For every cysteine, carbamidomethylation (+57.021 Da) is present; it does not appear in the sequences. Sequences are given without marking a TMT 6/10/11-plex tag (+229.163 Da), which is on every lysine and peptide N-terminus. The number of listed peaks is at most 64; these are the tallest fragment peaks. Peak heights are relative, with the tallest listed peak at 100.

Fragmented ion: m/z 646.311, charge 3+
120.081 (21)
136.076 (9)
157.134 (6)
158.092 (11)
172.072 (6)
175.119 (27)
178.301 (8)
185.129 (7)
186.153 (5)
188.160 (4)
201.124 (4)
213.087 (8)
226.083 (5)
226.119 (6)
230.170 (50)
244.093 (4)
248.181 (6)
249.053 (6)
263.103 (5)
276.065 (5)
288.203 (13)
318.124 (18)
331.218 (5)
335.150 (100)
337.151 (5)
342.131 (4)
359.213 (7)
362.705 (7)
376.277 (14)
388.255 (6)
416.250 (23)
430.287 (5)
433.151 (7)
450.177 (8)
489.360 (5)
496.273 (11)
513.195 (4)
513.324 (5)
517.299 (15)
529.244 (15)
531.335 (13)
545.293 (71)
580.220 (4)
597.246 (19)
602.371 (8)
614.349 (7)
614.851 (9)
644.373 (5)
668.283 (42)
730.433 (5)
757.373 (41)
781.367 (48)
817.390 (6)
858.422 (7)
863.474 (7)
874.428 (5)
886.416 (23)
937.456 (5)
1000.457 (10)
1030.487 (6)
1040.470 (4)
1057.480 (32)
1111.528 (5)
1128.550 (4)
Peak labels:
* 120.081 = imm(F)
* 157.134 = internal-IA-28
* 158.092 = y1-17
* 172.072 = internal-NG
* 175.119 = y1
* 185.129 = internal-IA
* 213.087 = internal-PD
* 226.083 = internal-EN-18
* 230.170 = intact tag
* 244.093 = internal-EN
* 263.103 = internal-FD
* 276.065 = internal-DC
* 318.124 = y2-17
* 335.150 = y2
* 342.131 = internal-EPD
* 388.255 = a1
* 416.250 = b1
* 433.151 = y3-17
* 450.177 = y3
* 513.195 = internal-PDENG
* 517.299 = a2
* 545.293 = b2
* 580.220 = y4-17
* 597.246 = y4
* 614.349 = a3
* 668.283 = y5
* 757.373 = b4
* 781.367 = y6
* 858.422 = a5
* 886.416 = b5
* 937.456 = y8
* 1000.457 = b6
* 1057.480 = b7
Hits:
* WEPDENGVIAFDCR	99%
Mods: only the fixed ones | Matched intensity: 75% | Bonds covered: 12 of 13 | Organism: Mus musculus | Order not shown by the fragments: P3-D4

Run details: Origin (species): Mus musculus. Experimental condition: material: spinal cord, Triton X-100 insoluble fraction; extract: 0.5% Triton X-100 insoluble fraction. The protease used was trypsin. Acquisition was done on Orbitrap Fusion Lumos.